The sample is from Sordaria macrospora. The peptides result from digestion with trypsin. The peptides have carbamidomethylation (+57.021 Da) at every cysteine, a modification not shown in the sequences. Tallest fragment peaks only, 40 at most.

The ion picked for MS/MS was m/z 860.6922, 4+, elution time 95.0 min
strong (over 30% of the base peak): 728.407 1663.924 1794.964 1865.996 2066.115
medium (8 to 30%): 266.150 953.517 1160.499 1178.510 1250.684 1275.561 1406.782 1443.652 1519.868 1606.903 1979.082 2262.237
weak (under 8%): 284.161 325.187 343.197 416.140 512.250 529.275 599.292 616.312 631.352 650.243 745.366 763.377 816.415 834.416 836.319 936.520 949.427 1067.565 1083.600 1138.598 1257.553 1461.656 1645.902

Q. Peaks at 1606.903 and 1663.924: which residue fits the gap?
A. That is a gap of 57.021, so it matches glycine (G) (residue mass 57.021).

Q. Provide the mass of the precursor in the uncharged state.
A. With 1.00728 as the proton mass, (m/z − 1.00728) × 4 = 3438.740 Da.

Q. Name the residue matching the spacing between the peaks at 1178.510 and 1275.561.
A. The residue mass of proline (P) is 97.053, which matches the gap of 97.051.

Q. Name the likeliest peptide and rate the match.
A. QTLWSFADNDPVSIAMGSLRPLSPQPSAAVQR [0.99]

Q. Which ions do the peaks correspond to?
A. 266.150 int. PVS-H2O, 284.161 int. PVS, 325.187 b3-H2O, 343.197 b3, 416.140 int. ADND, 512.250 b4-NH3, 529.275 b4, 616.312 b5, 631.352 y6, 728.407 y7, 745.366 b6-H2O, 763.377 b6, 834.416 b7, 953.517 y9, 1160.499 b10-H2O, 1178.510 b10, 1250.684 y12, 1257.553 b11-H2O, 1275.561 b11, 1406.782 y13, 1443.652 b13-H2O, 1461.656 b13, 1519.868 y14, 1606.903 y15, 1645.902 y16-H2O, 1663.924 y16, 1794.964 y17, 1865.996 y18, 1979.082 y19, 2066.115 y20, 2262.237 y22

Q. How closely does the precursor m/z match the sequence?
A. By calculation the m/z is 860.6911, which means an error of +1.2 ppm.

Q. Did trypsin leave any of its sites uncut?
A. There are none.